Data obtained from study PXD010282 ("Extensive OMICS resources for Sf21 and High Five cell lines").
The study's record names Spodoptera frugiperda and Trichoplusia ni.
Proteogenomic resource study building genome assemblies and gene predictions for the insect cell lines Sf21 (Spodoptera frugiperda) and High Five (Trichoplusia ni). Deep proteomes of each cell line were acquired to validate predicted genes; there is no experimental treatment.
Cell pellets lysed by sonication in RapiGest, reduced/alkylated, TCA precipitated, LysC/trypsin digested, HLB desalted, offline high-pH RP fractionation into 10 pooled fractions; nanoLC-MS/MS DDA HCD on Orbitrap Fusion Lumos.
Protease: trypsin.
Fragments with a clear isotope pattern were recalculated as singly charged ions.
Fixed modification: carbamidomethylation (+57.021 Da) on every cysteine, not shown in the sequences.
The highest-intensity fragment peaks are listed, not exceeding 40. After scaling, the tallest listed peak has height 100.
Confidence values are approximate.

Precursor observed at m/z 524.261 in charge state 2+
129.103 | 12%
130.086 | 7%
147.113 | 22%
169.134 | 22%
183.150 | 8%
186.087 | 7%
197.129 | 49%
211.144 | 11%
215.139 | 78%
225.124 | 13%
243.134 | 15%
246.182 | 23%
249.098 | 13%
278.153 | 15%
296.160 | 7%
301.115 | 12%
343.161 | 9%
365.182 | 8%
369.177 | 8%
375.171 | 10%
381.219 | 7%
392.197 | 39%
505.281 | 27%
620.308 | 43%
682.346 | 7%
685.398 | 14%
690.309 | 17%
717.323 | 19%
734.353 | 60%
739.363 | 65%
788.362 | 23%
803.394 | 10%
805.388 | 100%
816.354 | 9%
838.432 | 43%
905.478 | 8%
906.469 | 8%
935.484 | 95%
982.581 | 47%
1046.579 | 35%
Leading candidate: ELANDINMK
Assignment confidence: very strong
Alternatives: -
Monoisotopic mass: 1046.5066 Da | Intensity explained: 50% | Bond coverage: 7 of 8 | Neutral mass: 1046.507 Da | Order not shown by the fragments: E1-L2
Labelled peaks: 147.113: y1+, 278.153: y2+, 392.197: y3+, 505.281: y4+, 620.308: y5+, 734.353: y6+, 805.388: y7+, 243.134: b2+, 129.103: y1-H2O+, 130.086: y1-NH3+, 375.171: y3-NH3+, 717.323: y6-NH3+, 788.362: y7-NH3+, 225.124: b2-H2O+, 296.160: b3-H2O+, 215.139: a2+, 186.087: internal-AN, 301.115: internal-AND, 343.161: internal-NDI